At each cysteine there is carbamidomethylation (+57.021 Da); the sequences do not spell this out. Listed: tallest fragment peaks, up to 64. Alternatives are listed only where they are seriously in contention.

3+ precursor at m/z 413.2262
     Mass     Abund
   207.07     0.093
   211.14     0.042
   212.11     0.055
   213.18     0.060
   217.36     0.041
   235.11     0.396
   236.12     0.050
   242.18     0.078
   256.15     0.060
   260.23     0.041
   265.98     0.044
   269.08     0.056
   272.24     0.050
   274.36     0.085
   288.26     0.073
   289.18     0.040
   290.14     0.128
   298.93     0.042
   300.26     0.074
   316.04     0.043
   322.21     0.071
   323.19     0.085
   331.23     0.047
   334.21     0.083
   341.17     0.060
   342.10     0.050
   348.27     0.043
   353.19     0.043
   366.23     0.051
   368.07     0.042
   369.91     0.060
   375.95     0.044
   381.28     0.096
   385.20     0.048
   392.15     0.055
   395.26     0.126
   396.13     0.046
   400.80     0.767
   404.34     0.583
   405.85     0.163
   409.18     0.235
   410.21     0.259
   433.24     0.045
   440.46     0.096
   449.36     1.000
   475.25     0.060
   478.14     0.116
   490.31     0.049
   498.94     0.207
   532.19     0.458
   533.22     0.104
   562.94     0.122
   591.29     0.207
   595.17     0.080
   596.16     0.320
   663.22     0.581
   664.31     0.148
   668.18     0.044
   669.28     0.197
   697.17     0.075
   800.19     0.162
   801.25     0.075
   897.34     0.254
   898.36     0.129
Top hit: LKVPHMGWNR (0.99)
Modified residues: none
Precursor mass error: +1.4 ppm
Intensity explained: 50%
Bonds covered: 6 of 9
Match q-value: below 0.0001
From protein: Imidazole glycerol phosphate synthase subunit HisH (hisH, O34565)
Species: Bacillus subtilis
Measured neutral mass: 1236.657 Da
Stretches of unproven order: G7-R10
Ions assigned: b2 (242.18), b5^2 (288.26), b3-H2O (323.19), b3 (341.17), y6^2 (400.80), a4 (410.21), y7^2 (449.36), y8^2 (498.94), y4 (532.19), y4+i (533.22), y9^2 (562.94), y5 (663.22), y5+i (664.31), y6 (800.19), y6+i (801.25), y7 (897.34), y7+i (898.36)

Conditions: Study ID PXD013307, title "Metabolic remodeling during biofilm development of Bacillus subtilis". organism=Bacillus subtilis subsp. subtilis NCIB 3610 = ATCC 6051 = DSM 10. Recorded for this sample: strain: NCIB 3610; material: pellicle biofilm cells; time: 32 h. Digestion: trypsin. For these spectra the fragmentation method was HCD. Expect fragment mass errors of up to 0.5 m/z.